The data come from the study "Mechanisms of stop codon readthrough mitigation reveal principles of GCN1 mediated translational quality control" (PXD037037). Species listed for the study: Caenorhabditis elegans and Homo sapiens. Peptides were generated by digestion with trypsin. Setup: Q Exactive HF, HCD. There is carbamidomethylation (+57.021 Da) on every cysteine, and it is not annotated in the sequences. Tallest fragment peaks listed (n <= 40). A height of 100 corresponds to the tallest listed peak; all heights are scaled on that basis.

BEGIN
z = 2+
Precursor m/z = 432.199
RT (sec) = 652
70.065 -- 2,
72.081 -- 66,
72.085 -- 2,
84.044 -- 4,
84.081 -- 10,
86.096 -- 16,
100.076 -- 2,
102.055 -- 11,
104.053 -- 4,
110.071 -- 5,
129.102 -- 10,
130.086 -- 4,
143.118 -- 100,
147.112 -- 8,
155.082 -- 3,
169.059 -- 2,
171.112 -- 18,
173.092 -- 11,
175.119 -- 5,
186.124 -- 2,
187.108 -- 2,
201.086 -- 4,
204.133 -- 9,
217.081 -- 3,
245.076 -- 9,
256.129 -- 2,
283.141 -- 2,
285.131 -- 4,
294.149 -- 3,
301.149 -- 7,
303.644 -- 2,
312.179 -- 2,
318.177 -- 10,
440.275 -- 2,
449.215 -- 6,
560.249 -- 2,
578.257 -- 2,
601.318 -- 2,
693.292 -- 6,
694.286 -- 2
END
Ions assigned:
* 143.118 = a2
* 72.081 = V immonium
* 171.112 = b2
* 102.055 = E immonium
* 84.081 = K-NH3 immonium
* 318.177 = y3
* 129.102 = y1-H2O
* 245.076 = int DE
* 204.133 = y2
* 147.112 = y1
* 301.149 = y3-NH3
* 693.292 = y6
* 449.215 = y4
* 130.086 = y1-NH3
* 104.053 = M immonium
* 84.044 = E-H2O immonium
* 217.081 = int DE-CO
* 578.257 = y5
* 186.124 = y2-H2O
* 560.249 = y5-H2O
* 187.108 = y2-NH3
Sequence: AVDEMNGK (prob. 99%)
Chemical formula: C34H58N10O14S
Calculated mass: 862.3855 Da
Share of listed intensity explained: 81%
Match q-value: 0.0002